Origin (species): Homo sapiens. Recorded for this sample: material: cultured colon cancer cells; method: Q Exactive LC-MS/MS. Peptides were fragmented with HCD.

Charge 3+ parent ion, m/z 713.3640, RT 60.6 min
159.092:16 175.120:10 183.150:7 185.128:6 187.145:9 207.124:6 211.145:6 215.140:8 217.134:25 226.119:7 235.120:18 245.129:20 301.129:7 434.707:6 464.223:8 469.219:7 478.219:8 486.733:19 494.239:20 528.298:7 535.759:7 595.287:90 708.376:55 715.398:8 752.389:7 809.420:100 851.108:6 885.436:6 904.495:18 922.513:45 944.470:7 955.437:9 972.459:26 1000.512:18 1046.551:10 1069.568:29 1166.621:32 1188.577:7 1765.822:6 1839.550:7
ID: KVHYENNSPFLTITSMTR 99%
Mods: none | Elemental formula: C94H148N26O29S | Monoisotopic mass: 2137.0626 Da | Error: +3.5 ppm | Bond coverage: 10 of 17 | Protein: Dolichyl-diphosphooligosaccharide--protein glycosyltransferase subunit 1 (RPN1, P04843)
Matched peaks: y1+ = 175.120; internal LT-CO = 187.145; b2-NH3+ = 211.145; internal LT = 215.140; internal PF-CO = 217.134; internal PF = 245.129; internal HY = 301.129; b7-NH3++ = 434.707; b8-NH3++ = 478.219; b8++ = 486.733; y4+ = 494.239; b4+ = 528.298; y5+ = 595.287; y6+ = 708.376; y7+ = 809.420; b7+ = 885.436; y8-H2O+ = 904.495; y8+ = 922.513; b8-NH3+ = 955.437; b8+ = 972.459; y9+ = 1069.568; y10+ = 1166.621